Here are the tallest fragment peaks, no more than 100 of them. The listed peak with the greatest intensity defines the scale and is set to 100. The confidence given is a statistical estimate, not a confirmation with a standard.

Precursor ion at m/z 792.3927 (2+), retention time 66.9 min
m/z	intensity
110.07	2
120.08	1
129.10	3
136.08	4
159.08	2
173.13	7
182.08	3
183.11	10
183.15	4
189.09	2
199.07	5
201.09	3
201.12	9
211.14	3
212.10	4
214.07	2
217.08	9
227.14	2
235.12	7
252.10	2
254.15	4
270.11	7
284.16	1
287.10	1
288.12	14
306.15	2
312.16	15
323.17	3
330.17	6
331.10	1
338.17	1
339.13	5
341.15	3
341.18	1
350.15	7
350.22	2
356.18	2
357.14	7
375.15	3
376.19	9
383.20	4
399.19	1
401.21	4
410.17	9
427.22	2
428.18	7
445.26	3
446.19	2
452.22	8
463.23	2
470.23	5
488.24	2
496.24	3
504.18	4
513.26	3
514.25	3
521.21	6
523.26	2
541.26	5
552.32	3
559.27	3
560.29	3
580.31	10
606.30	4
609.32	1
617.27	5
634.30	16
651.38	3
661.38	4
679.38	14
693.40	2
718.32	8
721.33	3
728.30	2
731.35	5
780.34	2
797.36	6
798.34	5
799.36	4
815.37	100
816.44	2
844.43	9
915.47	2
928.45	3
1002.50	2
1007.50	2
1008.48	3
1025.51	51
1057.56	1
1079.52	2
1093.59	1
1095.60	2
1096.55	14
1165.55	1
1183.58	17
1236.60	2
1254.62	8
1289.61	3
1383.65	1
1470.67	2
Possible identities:
#1 LSEASAPIPHDGNLY (high)
Precursor error: +5.1 ppm | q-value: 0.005 | Residues whose order the peaks leave open: H10-N13
Peak assignments:
| m/z | ion |
|---|---|
| 110.07 | imm(H) |
| 136.08 | imm(Y) |
| 159.08 | int AS |
| 173.13 | a2 |
| 182.08 | y1 |
| 183.11 | b2-H2O |
| 183.15 | int PI-CO |
| 189.09 | int SE-CO |
| 199.07 | int SE-H2O |
| 201.09 | int EA |
| 201.12 | b2 |
| 211.14 | int PI |
| 217.08 | int SE |
| 235.12 | int PH |
| 270.11 | int SEA-H2O |
| 287.10 | int DGN |
| 288.12 | int SEA |
| 312.16 | b3-H2O |
| 330.17 | b3 |
| 350.15 | int PHD |
| 375.15 | int SEAS |
| 383.20 | b4-H2O |
| 399.19 | y7-H2O++ |
| 401.21 | b4 |
| 445.26 | int PIPH |
| 470.23 | b5-H2O |
| 488.24 | b5 |
| 513.26 | y9++ |
| 521.21 | int PHDGN |
| 541.26 | b6-H2O |
| 559.27 | b6 |
| 560.29 | int PIPHD |
| 634.30 | int PHDGNL |
| 718.32 | y6 |
| 797.36 | y7-H2O |
| 798.34 | y7-NH3 |
| 815.37 | y7 |
| 928.45 | y8 |
| 1007.50 | y9-H2O |
| 1008.48 | y9-NH3 |
| 1025.51 | y9 |
| 1079.52 | y10-NH3 |
| 1096.55 | y10 |
| 1165.55 | y11-H2O |
| 1183.58 | y11 |
| 1236.60 | y12-H2O |
| 1254.62 | y12 |
| 1289.61 | b13 |
| 1383.65 | y13 |
| 1470.67 | y14 |

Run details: The sample originates from Homo sapiens. Conditions of this sample: extract: MHC class I immunoprecipitated peptides. Which protease was used? None; the peptides were measured undigested. Which instrument? orbitrap.